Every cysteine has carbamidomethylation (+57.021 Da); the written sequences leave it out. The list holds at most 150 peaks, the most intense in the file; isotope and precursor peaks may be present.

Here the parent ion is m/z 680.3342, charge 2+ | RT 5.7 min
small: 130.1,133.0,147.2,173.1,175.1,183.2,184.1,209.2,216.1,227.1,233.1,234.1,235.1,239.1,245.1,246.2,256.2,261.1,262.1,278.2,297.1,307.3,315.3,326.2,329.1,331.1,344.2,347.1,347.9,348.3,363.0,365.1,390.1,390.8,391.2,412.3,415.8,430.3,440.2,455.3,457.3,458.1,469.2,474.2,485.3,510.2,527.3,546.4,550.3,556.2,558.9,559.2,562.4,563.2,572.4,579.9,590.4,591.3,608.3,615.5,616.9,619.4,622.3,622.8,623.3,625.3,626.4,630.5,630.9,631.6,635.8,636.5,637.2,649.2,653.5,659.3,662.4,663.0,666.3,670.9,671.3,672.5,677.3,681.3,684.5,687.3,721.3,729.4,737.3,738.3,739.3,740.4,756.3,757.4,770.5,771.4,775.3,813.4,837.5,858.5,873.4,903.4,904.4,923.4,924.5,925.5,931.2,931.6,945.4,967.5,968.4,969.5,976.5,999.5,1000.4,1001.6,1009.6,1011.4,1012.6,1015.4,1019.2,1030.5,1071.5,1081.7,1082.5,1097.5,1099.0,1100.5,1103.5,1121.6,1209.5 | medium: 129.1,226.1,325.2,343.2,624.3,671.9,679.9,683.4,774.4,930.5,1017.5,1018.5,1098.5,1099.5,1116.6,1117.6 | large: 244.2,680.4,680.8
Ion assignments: 147.2 y1 +K, 457.3 y4 +NVP, 683.4 y6 +PE, 770.5 y7 +S, 930.5 y8 +C, 1017.5 y9 +S, 1116.6 y10 +V, 622.8 y11(2+) +K, 430.3 b4, 590.4 b5 +C, 677.3 b6 +S, 774.4 b7 +P, 903.4 b8 +E, 129.1 y1-18, 325.2 b3-18, 412.3 b4-18, 572.4 b5-18, 659.3 b6-18, 757.4 b7-17, 315.3 a3, 244.2 y2 or b2, 343.2 y3 or b3, 1098.5 b10-18 or y10-18, 671.3 precursor-18(2+), 458.1 y4 M+1, 684.5 y6 M+1, 771.4 y7 M+1, 775.3 b7 M+1, 1018.5 y9 M+1, 1117.6 y10 M+1
Peptide call: DKVSCSPENVPK
Confidence: secure
Alternative assignments: -
Mods: only the fixed ones | Theoretical neutral mass: 1358.6500 Da | Precursor mass error: +2.8 ppm | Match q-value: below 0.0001 | Source protein: Phosphoglucosamine mutase (Nmar_0224, A9A2Z2) | Location: 370-381 | Organism: Nitrosopumilus maritimus | Measured neutral mass: 1358.654 Da

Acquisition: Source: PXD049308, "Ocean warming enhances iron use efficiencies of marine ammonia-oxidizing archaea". Organism(s): Nitrosopumilus maritimus SCM1. Sample details: strain: SCM1; material: whole cells; medium: trace metal clean medium with 1 mM ammonia. Protease used: trypsin. Instrument = Orbitrap Fusion. The fragment scans are low resolution (about ±0.5 m/z).